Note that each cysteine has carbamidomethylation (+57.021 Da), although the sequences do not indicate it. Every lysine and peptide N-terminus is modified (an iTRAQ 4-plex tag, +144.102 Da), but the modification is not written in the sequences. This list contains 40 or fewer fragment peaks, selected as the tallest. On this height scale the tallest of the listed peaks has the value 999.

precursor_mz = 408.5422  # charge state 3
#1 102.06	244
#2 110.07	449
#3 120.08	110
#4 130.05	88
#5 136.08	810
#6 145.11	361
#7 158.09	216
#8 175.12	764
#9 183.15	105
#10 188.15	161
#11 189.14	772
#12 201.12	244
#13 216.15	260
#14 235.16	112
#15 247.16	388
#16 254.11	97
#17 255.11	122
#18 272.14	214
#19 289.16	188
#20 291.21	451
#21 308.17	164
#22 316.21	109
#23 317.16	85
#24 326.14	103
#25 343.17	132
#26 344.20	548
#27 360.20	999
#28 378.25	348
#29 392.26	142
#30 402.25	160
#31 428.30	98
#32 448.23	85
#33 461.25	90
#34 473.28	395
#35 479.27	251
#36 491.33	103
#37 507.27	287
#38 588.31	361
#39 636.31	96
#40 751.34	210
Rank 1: AQYEDIANR, probability 0.99
Modifications: only the fixed ones
Formula: C49[13C]3H82N15[15N]O18
Precursor error: -1.3 ppm
Bonds covered: 8 of 8
Assigned peaks: 102.06 E immonium | 136.08 Y immonium | 145.11 cleaved tag | 158.09 y(1)-NH3 | 175.12 y(1) | 188.15 a(1) | 216.15 b(1) | 272.14 y(2)-NH3 | 289.16 y(2) | 316.21 a(2) | 343.17 y(3)-NH3 | 344.20 b(2) | 360.20 y(3) | 473.28 y(4) | 479.27 a(3) | 507.27 b(3) | 588.31 y(5) | 636.31 b(4) | 751.34 b(5)

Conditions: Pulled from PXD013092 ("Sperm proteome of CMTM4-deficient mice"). organism=Mus musculus. Experimental condition: material: sperm; itraq mix: Cmtm4 knockout and wild type. The proteins were cleaved with trypsin. The data come from Q Exactive.